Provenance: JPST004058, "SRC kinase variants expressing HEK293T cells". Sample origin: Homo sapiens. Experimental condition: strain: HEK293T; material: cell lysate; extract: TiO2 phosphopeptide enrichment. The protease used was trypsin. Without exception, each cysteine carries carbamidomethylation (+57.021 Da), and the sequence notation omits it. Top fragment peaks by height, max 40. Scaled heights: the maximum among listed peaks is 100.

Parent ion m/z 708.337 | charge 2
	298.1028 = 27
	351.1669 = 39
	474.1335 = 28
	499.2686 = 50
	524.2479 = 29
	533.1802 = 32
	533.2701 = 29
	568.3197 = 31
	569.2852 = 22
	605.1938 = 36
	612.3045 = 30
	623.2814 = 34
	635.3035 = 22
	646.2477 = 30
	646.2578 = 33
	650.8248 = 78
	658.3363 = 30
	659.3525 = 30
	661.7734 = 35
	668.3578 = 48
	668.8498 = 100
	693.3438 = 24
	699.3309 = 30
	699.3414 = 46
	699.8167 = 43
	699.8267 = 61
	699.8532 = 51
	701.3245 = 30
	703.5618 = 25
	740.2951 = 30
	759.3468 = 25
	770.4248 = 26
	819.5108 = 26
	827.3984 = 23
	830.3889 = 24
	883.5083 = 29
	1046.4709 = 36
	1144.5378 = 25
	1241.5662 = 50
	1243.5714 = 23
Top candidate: DRLNSAIIY[+79.9663]DR
Confidence: 99%
Modifications: phosphorylation on Y9
Calculated monoisotopic mass: 1414.6606 Da
Backbone bonds with an ion: 8 of 10
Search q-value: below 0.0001
From protein: Ribonucleoside-diphosphate reductase large subunit (RRM1, P23921)
Neutral mass: 1414.659 Da
Order taken from the database: L3-N4, Y9-D10
Annotation: y10^2+ at 650.82, p-NH3^2+ at 699.83, b4 at 499.27, b10 at 1241.57, y4 at 646.26, y3 at 533.18, p-H2O^2+ at 699.33, p-H3PO4^2+ at 659.35, b8 at 883.51, b7 at 770.42, y9 at 1144.54, y5 at 759.35, y6 at 830.39